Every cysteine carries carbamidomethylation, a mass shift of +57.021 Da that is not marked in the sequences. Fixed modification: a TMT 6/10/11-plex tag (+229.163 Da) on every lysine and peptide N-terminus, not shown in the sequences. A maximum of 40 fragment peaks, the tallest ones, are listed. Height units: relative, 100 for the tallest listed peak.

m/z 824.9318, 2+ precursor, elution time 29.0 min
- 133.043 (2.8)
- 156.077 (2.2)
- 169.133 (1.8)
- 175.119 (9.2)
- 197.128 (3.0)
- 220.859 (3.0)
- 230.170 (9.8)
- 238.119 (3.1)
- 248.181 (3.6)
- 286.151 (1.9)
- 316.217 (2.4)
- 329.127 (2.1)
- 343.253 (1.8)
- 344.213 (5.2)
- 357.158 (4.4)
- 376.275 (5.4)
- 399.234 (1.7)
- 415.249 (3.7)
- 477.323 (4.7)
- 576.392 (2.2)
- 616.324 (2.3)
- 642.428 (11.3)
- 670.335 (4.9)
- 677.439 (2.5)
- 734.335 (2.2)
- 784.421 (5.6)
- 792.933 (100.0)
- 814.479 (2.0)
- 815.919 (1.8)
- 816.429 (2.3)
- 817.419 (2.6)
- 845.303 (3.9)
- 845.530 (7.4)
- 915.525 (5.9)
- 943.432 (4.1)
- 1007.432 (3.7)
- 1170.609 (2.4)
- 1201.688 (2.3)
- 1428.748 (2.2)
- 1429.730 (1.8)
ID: NAGM(+15.99)DTGDILLQR
Assignment confidence: near certain
Next best: none close
PTMs: oxidation on M4 | Elemental formula: C65[13C]4H118N19[15N]O24S | Theoretical neutral mass: 1647.8453 Da | Share of listed intensity explained: 70% | Backbone bonds with an ion: 6 of 12 | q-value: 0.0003 | Measured neutral mass: 1647.849 Da | Peptide ends: one end was not made by the enzyme
Identified fragments:
* 792.933 = prec-CH4SO 2+
* 642.428 = y5
* 230.170 = cleaved tag
* 175.119 = y1
* 915.525 = y8
* 344.213 = b1
* 670.335 = b5-CH4SO
* 943.432 = b8-CH4SO
* 1007.432 = b8
* 415.249 = b2
* 1170.609 = y11-CH4SO
* 316.217 = a1
* 734.335 = b5
* 814.479 = y7
* 286.151 = y2-NH3
* 815.919 = prec-H2O 2+
* 399.234 = y3-NH3

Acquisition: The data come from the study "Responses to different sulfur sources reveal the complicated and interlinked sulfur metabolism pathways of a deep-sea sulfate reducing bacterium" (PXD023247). The material is from Oceanidesulfovibrio marinus. The peptides result from digestion with trypsin. Measured on Q Exactive Plus (HCD).